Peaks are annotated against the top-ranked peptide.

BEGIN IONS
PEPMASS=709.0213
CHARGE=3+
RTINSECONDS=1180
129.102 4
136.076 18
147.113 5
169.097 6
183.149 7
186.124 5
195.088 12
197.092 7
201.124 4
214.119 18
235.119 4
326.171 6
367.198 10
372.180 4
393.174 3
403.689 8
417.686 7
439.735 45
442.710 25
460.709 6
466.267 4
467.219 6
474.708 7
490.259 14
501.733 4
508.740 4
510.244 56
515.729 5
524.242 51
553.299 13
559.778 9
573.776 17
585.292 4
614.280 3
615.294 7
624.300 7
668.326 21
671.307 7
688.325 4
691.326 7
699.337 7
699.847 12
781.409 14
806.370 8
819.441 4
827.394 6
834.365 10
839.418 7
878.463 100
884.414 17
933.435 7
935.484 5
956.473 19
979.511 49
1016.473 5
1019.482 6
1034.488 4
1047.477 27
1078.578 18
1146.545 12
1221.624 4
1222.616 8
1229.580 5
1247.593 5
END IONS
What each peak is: [(878.46, "y8"), (524.24, "b10^2"), (979.51, "y9"), (439.74, "y8^2"), (1047.48, "b10"), (442.71, "b9^2"), (668.33, "y6"), (956.47, "y18^2"), (214.12, "b2"), (136.08, "immonium Y"), (1078.58, "y10"), (884.41, "b9"), (573.78, "b11^2"), (490.26, "y9^2"), (781.41, "y7"), (553.30, "y5"), (195.09, "HG internal"), (1146.55, "b11"), (367.20, "y3"), (699.34, "b7"), (615.29, "b12-18^2"), (839.42, "y16^2"), (624.30, "b12^2"), (197.09, "b2-17"), (1019.48, "a10"), (326.17, "PID internal"), (827.39, "b8"), (1247.59, "b12"), (1229.58, "b12-18"), (186.12, "a2"), (515.73, "b10-17^2"), (147.11, "y1"), (466.27, "y4"), (585.29, "b5"), (235.12, "PH internal"), (129.10, "y1-18"), (372.18, "PHH internal"), (201.12, "VT internal"), (614.28, "PHHGGQ internal")]
Top hit: VNPHHGGQGYVTPIDSVGYK (confident)
Mods: none | Formula: C95H141N27O29 | Calculated monoisotopic mass: 2124.0389 Da | Error: +1.5 ppm | Intensity explained: 74% | Cleavages seen: 15 of 19 | Source protein: Beta-Ala-His dipeptidase (Celly_1612, F0RA92) | Location: 363-382 | Protein's organism: Cellulophaga lytica | Order not shown by the fragments: V1-N2, P3-H4, G18-Y19

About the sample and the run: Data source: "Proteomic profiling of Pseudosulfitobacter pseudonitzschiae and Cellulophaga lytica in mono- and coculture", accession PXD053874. Species in the dataset: Cellulophaga lytica and Pseudosulfitobacter pseudonitzschiae. The sample: material: cells from agar colonies; medium: RMAR agar (1.2% agar). The proteins had been digested by trypsin. The fragmentation method was HCD, and the measurements were made on Orbitrap Exploris 480.